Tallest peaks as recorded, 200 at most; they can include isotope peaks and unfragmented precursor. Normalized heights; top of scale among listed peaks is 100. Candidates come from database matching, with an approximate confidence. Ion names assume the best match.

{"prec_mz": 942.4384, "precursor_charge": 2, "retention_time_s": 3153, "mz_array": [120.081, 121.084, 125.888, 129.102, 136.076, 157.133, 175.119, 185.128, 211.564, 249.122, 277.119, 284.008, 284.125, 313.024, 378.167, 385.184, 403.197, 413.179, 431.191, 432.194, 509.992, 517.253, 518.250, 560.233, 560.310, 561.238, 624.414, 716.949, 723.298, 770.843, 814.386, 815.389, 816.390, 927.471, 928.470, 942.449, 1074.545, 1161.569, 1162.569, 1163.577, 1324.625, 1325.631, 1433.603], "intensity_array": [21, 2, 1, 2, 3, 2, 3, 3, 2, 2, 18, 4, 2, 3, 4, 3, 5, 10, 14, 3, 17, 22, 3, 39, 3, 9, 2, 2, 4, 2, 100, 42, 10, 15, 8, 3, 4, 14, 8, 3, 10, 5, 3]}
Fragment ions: 175.119 -> y1, 517.253 -> y5, 814.386 -> y8, 927.471 -> y9, 1074.545 -> y10, 1161.569 -> y11, 1324.625 -> y12, 284.125 -> b3, 431.191 -> b4, 560.233 -> b5, 723.298 -> b6, 413.179 -> b4-H2O, 403.197 -> a4, 249.122 -> int TF, 277.119 -> int FE, 378.167 -> int TFE, 120.081 -> Imm-F, 136.076 -> Imm-Y, 121.084 -> Imm-F+i, 432.194 -> b4+i, 561.238 -> b5+i, 815.389 -> y8+i, 816.390 -> y8+2i, 928.470 -> y9+i, 1162.569 -> y11+i, 1163.577 -> y11+2i, 1325.631 -> y12+i
Candidate peptides: {"[-17.0265]-QATFEYSFIPAEPMGGR": 0.99}
Formula: C86H122N20O26S; Matched intensity: 87%; From protein: Translocon-associated protein subunit alpha (SSR1, P43307); Position in protein: 151-167; Protein's organism: Homo sapiens

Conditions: This one is from Homo sapiens. Enzyme: trypsin. Precursors were fragmented using HCD.